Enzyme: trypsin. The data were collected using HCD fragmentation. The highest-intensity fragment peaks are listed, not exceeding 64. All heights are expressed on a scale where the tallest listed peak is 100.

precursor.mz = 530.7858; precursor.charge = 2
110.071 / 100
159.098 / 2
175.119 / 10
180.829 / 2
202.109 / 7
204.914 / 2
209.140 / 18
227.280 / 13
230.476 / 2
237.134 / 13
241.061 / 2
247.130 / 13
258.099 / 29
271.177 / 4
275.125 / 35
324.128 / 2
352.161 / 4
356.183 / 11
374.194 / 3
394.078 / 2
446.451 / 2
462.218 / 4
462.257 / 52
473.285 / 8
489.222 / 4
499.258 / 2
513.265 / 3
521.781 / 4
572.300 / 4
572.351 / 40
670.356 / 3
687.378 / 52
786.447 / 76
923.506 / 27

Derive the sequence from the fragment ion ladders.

Precursor record: m/z 530.7858 | charge 2+ | neutral mass 1059.557 Da.

y series read C-terminus first; origin at water plus a proton (19.018):
y1 175.119: +156.101 = R
y? 473.285: +298.166 = residues not identified by this step
y? 572.351: +99.066 = V
y? 687.378: +115.027 = D
y? 786.447: +99.069 = V
y? 923.506: +137.059 = H
Last y ion to whole peptide (MH+): 137.06 = H

b ladder, read from the N-terminal end, beginning with a proton (1.007):
b2 275.125: +274.118 = perhaps H + H
b3 374.194: +99.069 = V
b4 489.222: +115.028 = D

So far the sequence reads HHVDV[298.166]R, with masses in place of the unread parts.

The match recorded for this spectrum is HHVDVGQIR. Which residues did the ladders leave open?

GQI accounts for the 298.166 gap (calc. 298.164).
Whole peptide: calculated 1059.557 Da, measured 1059.557.

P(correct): 0.99
Fragment ions: imm H 110.07; y7 786.45; y6 687.38; y8^2 462.26; y5 572.35; b2 275.13; y8 923.51; internal HV-28 209.14; a2 247.13; internal HV 237.13; b3-18 356.18; y1 175.12; y4 473.29; internal HVD 352.16; p-18^2 521.78; b4 489.22; y2-17 271.18; b3 374.19; y6-17 670.36